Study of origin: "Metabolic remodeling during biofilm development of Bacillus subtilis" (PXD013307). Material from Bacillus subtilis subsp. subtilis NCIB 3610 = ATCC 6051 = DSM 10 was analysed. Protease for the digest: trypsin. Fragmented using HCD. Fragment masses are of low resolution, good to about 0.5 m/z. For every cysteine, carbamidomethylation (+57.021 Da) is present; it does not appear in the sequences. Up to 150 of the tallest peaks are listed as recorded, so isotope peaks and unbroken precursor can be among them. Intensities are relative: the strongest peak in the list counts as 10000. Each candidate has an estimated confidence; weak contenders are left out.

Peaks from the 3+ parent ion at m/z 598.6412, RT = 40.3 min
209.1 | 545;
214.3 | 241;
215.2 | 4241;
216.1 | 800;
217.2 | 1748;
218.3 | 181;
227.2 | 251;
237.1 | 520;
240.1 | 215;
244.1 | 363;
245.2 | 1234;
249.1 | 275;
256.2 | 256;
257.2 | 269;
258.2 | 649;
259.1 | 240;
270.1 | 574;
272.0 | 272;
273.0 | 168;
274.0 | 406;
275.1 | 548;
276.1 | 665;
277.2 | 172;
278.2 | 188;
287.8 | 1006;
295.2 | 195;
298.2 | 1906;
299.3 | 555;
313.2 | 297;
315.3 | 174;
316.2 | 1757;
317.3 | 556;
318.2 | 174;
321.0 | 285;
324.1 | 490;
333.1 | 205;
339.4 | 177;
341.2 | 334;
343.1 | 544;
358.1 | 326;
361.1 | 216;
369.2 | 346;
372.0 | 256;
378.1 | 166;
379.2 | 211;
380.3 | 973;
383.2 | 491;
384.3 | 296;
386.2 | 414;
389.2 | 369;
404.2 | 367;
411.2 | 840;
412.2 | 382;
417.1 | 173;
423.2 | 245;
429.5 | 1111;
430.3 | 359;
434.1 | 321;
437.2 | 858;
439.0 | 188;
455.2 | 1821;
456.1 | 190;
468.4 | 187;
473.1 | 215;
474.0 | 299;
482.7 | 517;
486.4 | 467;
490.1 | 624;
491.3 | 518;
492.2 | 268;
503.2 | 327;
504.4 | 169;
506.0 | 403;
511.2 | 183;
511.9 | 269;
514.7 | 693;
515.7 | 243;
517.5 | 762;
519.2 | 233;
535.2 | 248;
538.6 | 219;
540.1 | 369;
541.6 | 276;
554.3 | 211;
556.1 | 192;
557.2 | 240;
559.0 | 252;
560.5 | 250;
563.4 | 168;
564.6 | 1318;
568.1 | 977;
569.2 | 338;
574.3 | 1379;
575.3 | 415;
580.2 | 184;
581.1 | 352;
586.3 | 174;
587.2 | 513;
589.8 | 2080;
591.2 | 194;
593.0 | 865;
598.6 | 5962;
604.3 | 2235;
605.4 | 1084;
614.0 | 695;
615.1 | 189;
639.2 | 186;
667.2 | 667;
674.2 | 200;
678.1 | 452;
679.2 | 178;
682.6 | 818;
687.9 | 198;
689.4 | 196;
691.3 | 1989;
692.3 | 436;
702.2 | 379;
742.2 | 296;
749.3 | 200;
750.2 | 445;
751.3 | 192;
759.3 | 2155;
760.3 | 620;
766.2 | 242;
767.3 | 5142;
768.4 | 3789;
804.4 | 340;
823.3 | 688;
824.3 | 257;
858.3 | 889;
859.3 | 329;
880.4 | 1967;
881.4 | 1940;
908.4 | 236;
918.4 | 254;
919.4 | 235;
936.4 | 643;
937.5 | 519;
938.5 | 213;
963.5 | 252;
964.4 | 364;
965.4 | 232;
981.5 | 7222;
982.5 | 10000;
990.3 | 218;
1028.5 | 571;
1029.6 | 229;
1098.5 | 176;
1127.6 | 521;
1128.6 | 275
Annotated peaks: y2+ +VR (274.0) | y3+ +Y (437.2) | y4+ +H (574.3) | y4++ (287.8) | y5+ +Q (702.2) | y6+ +G (759.3) | y6++ (380.3) | y7+ +V (858.3) | y9+ +GL (1028.5) | y10+ +V (1127.6) | y10++ (564.6) | y12++ +HV (682.6) | y12+++ (455.2) | b4+ (568.1) | b5+ +V (667.2) | b6+ +V (766.2) | b7+ +G (823.3) | b8+ +L (936.4) | b4+ isotope (569.2) | y4+ isotope (575.3) | y6+ isotope (760.3) | b7+ isotope (824.3) | y7+ isotope (859.3) | y9+ isotope (1029.6) | y10+ isotope (1128.6)
Match: DEWHVVGLVGQHYVR [very strong]
Elemental formula: C82H120N24O22
Monoisotopic mass: 1792.9009 Da
Explained intensity: 17%
Bond coverage: 11 of 14
From protein: Putative phage-related protein YobO (yobO, O34433)
Residues: 743-757